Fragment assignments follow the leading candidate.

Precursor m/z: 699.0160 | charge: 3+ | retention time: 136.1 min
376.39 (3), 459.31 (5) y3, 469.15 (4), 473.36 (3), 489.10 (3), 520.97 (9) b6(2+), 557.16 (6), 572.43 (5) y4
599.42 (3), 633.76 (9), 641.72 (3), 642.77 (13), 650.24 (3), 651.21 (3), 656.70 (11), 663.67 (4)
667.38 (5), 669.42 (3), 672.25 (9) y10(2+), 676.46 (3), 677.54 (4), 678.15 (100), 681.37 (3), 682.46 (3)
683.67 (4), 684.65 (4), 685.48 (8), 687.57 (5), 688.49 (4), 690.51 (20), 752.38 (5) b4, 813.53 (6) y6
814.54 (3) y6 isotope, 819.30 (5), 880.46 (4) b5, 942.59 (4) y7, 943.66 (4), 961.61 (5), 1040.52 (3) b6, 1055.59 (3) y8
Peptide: [TMT6plex]-M[Oxidation]M[Oxidation]LDQC[Carbamidomethyl]LELQLFHR, 0.90
Modifications: a TMT 6/10/11-plex tag on the N-terminus, oxidation on M1, oxidation on M2 and carbamidomethylation on C6 | Chemical formula: C87[13C]4H148N23[15N]O26S3 | Calculated mass: 2094.0263 Da | Precursor mass error: -0.1 ppm | Matched intensity: 18% | Cleavages seen: 7 of 13 | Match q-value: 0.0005 | Taxon: Homo sapiens | Measured neutral mass: 2094.026 Da

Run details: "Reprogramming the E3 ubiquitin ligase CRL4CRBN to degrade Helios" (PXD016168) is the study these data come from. Material from Homo sapiens was analysed. Protease used: trypsin. The instrument in this experiment was Orbitrap Fusion Lumos; ions were fragmented by CID. Fragment masses are of low resolution, good to about 0.5 m/z.